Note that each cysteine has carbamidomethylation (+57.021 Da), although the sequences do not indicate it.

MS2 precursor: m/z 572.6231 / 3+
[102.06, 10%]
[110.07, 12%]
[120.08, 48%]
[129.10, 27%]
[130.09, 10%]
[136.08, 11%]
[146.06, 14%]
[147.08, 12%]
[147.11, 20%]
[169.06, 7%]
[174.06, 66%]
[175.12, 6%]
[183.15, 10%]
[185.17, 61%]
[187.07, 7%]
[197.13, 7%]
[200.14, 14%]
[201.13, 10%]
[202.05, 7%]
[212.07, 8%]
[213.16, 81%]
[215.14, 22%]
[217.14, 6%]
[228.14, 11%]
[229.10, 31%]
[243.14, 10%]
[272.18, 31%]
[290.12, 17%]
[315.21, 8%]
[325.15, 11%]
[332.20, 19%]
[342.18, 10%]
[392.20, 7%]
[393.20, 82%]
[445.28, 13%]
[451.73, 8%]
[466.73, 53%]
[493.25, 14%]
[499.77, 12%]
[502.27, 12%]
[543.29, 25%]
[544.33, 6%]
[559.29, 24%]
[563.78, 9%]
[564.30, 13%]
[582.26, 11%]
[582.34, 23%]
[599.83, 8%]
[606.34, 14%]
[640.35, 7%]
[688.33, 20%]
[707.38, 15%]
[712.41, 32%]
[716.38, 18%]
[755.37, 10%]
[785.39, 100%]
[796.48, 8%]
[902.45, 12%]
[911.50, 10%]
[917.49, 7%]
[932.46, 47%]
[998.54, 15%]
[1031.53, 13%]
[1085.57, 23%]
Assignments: y1 +K = 147.11, y3 +GQ = 332.20, y4 +I = 445.28, y5 +H = 582.34, y7 +TI = 796.48, y8 +D = 911.50, y9 +S = 998.54, y9^2+ = 499.77, y10 +S = 1085.57, y10^2+ = 543.29, y11^2+ +L = 599.83, b2 +AW(+31.99) = 290.12, y1-H2O = 129.10, y1-NH3 = 130.09, immonium H = 110.07
Best candidate: AW(+31.99)NNLSSDTIHIGQK
Certainty: fairly confident, 90%
Backbone bonds with an ion: 10 of 14
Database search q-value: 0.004
Organism: Carnobacterium maltaromaticum
Measured neutral mass: 1714.847 Da
Order not fixed by the main ion series: A1-W2, T9-I10, G13-Q14

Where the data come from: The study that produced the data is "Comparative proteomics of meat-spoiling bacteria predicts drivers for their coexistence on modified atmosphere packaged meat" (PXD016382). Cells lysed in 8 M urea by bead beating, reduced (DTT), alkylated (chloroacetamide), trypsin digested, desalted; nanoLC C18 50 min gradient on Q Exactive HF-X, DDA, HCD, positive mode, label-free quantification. Recorded for this sample: material: bacterial cells; medium: meat simulation medium; time: exponential growth phase. Proteolysis: trypsin. Instrument used: Q Exactive HF-X. Fragmentation used: HCD.